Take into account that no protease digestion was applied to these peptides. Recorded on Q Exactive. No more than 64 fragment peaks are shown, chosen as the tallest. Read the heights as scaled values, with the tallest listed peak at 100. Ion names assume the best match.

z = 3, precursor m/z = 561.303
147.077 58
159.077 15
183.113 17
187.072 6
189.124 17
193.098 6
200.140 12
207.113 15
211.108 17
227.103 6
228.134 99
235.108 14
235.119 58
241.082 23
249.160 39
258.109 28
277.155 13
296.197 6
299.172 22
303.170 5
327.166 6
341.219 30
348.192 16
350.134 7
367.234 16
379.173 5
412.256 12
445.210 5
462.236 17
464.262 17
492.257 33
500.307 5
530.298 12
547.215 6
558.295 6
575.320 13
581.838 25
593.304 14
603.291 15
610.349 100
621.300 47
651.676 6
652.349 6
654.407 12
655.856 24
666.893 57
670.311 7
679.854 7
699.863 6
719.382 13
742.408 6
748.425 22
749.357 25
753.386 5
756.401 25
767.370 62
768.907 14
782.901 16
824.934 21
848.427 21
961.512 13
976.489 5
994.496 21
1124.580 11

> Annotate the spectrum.
  147.077 y1 +Q
  670.311 y6
  767.370 y7 +P
  994.496 y10 +GAV
  228.134 b2 +LN
  341.219 b3 +L
  412.256 b4 +A
  575.320 b5 +Y
  258.109 y2-H2O
  749.357 y7-H2O
  848.427 y8-H2O
  976.489 y10-H2O
  211.108 b2-NH3
  558.295 b5-NH3
  200.140 a2
  299.172 int NLA
  348.192 int LAY
  379.173 int PHSG
  462.236 int NLAY
  492.257 int PHSGI
  621.300 int PHSGIE

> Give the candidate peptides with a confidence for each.
LNLAYIGAVPHSGIEQ
Posterior probability: 99%
Other candidates: none close

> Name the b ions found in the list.
b2, b3, b4 and b5.

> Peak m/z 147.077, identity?
m/z 147.077 = y1; the last residue (Q), charge 1+.

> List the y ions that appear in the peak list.
y1, y6, y7 and y10.